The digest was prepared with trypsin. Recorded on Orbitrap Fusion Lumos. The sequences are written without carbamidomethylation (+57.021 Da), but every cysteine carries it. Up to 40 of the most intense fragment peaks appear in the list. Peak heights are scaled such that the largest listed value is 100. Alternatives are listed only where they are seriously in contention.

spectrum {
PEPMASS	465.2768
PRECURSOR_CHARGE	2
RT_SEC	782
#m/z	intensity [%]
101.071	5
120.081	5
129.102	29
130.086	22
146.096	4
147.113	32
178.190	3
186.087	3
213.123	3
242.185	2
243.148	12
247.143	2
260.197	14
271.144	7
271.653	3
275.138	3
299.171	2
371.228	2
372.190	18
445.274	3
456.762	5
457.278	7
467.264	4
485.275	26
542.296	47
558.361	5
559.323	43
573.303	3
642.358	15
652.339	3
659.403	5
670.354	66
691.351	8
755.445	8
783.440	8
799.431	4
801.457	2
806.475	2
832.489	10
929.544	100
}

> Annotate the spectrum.
y1 (147.113); y2 (260.197); y4 (445.274); y5 (558.361); y7 (801.457); b2 (243.148); b3 (372.190); b4 (485.275); b5 (542.296); b5^2 (271.653); b6 (670.354); b7 (783.440); y1-18 (129.102); y1-17 (130.086); y3-17 (371.228); b4-18 (467.264); b6-18 (652.339); a4 (457.278); a6 (642.358); a7 (755.445); p-17^2 (456.762); p (929.544); internal GQ (186.087); internal LGQ (299.171); Imm-Q (101.071)

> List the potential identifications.
KNELGQLK
Conf.: 99%

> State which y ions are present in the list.
y1, y2, y4, y5 and y7.